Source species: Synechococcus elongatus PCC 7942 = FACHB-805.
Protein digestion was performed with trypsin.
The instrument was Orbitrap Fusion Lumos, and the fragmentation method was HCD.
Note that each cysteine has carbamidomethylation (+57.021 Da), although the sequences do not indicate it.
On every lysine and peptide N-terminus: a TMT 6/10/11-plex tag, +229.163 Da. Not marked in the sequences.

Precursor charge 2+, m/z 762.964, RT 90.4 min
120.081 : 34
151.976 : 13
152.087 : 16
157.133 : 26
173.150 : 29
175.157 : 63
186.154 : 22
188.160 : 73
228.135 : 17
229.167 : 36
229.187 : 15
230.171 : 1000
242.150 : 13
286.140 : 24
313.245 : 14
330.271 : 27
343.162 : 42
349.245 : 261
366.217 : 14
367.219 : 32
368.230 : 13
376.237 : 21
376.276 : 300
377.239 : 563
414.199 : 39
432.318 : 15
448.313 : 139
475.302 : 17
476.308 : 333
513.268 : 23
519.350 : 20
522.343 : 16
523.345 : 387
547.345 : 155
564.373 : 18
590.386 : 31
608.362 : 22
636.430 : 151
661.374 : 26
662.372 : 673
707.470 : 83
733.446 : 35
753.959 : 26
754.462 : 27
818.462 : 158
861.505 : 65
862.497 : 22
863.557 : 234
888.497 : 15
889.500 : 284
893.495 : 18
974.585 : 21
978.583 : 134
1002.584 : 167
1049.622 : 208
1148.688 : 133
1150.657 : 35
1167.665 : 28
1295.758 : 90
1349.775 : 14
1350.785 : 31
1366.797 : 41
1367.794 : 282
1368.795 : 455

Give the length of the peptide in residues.
A total of 10 residues.

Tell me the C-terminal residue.
It is lysine (K).

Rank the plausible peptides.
{"FVADVGAIFK": "very high, 99%"}

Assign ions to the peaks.
230.17 tag ion; 662.37 b4+; 377.24 b1+; 523.35 y2+; 476.31 b2+; 376.28 y1+; 889.50 b7+; 349.25 a1+; 863.56 y6+; 1049.62 y8+; 1002.58 b8+; 818.46 b6+; 547.35 b3+; 636.43 y3+; 448.31 a2+; 978.58 y7+; 1148.69 y9+; 707.47 y4+; 861.51 a7+; 343.16 internal ADVG; 120.08 imm F; 754.46 precursor-H2O++ 13C; 753.96 precursor-H2O++; 286.14 internal VAD; 862.50 a7+ 13C; 974.59 a8+; 519.35 a3+; 228.14 internal VGA; 242.15 internal GAI

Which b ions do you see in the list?
b1, b2, b3, b4, b6, b7 and b8.

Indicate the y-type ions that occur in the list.
y1, y2, y3, y4, y6, y7, y8 and y9.

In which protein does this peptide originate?
Small ribosomal subunit protein bS1 (rpsA, O33698), residues 228 to 237.

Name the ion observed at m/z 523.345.
mz=523.345; ion=y2+; description=the last 2 residues (FK), charge 1+